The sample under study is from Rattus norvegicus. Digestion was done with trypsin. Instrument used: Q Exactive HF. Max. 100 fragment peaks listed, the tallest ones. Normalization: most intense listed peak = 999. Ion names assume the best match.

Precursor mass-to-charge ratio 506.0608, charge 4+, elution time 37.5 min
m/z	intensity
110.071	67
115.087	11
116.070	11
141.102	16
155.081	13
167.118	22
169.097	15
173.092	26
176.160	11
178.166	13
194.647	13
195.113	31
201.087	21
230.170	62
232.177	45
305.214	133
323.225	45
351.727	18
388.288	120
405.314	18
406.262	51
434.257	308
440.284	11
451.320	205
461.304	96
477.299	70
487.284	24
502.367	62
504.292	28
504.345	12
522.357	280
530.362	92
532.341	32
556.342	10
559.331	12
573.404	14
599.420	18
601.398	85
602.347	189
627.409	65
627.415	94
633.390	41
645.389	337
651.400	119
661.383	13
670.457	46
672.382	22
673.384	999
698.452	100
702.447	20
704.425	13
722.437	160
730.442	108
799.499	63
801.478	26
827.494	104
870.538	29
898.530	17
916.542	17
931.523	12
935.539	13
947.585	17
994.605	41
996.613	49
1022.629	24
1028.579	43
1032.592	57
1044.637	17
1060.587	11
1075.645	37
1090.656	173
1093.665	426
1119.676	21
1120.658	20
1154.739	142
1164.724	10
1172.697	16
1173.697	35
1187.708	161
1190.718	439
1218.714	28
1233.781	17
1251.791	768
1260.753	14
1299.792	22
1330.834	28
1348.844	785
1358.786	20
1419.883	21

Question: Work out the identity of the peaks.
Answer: 451.320 -> y(1), 522.357 -> y(2), 651.400 -> y(3), 722.437 -> y(4), 1154.739 -> y(5), 1251.791 -> y(6), 1348.844 -> y(7), 1419.883 -> y(8), 434.257 -> b(1), 602.347 -> b(3), 673.384 -> b(4), 1299.792 -> b(7), 504.345 -> y(2)-18, 633.390 -> y(3)-18, 704.425 -> y(4)-18, 1233.781 -> y(6)-18, 1330.834 -> y(7)-18, 487.284 -> b(2)-18, 406.262 -> a(1), 477.299 -> a(2), 645.389 -> a(4), 141.102 -> internal AP-28, 167.118 -> internal PP-28, 169.097 -> internal AP, 173.092 -> internal AE-28, 195.113 -> internal PP, 201.087 -> internal AE, 502.367 -> internal PK[TMTpro]-28, 530.362 -> internal PK[TMTpro], 601.398 -> internal PK[TMTpro]A, 627.415 -> internal PPK[TMTpro], 698.452 -> internal APPK[TMTpro], 730.442 -> internal PK[TMTpro]AE, 801.478 -> internal PK[TMTpro]AEA, 827.494 -> internal PPK[TMTpro]AE, 898.530 -> internal PPK[TMTpro]AEA, 305.214 -> tag ion

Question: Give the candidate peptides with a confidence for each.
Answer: [TMTpro]-EAPAPPK[TMTpro]AEAK[TMTpro], firm

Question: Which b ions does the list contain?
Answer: b1, b3, b4 and b7.

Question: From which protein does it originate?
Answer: Large ribosomal subunit protein uL23 (Rpl23a, P62752), residues 8 to 18; it is shared, with other genes numbering 3.